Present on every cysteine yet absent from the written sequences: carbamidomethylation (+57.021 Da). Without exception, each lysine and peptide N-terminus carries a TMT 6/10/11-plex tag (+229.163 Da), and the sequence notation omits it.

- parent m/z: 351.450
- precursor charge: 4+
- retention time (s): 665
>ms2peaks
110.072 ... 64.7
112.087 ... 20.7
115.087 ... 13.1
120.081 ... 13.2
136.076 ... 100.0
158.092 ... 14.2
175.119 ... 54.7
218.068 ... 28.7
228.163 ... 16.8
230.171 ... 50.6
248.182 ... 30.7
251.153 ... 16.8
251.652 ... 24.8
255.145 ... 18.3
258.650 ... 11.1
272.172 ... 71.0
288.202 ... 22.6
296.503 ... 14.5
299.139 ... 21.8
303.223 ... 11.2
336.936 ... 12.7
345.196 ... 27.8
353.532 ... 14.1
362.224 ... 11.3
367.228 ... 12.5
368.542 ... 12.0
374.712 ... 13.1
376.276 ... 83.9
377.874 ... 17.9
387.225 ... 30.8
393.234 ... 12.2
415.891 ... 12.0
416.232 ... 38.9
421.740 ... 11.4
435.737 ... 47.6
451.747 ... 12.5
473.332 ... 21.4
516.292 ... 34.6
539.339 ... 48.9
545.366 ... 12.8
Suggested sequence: DRETRPFPR, probability 99%
Modifications: only the fixed ones
Formula: C58[13C]4H100N19[15N]O17
Share of listed intensity explained: 42%
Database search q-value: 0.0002
From protein: Kinesin-like protein KIF1A (Kif1a, F1M4A4)
Residues: 783-791
Protein's organism: Rattus norvegicus
Precursor neutral mass: 1401.771 Da
Order taken from the database: T4-R5, P6-F7
Peak assignments:
  175.12 y1 +R
  272.17 y2 +P
  516.29 y4 +PF
  258.65 y4(2+)
  387.23 y6(2+) +TR
  451.75 y7(2+) +E
  353.53 y8(3+) +R
  345.20 b1 +D
  251.15 b2(2+) +R
  296.50 b5(3+) +ETR
  377.87 b7(3+) +PF
  158.09 y1-NH3
  255.15 y2-NH3
  435.74 b5-NH3(2+)
  112.09 imm R-NH3
  120.08 imm F
  230.17 whole tag

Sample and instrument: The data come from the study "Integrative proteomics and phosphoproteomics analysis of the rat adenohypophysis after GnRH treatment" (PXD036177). organism=Rattus norvegicus. Conditions of this sample: material: adenohypophysis; multiplexed conditions: negative control and GnRH (gonadorelin) treated. Digestion protease: trypsin. Spectra from Q Exactive HF, fragmentation method HCD.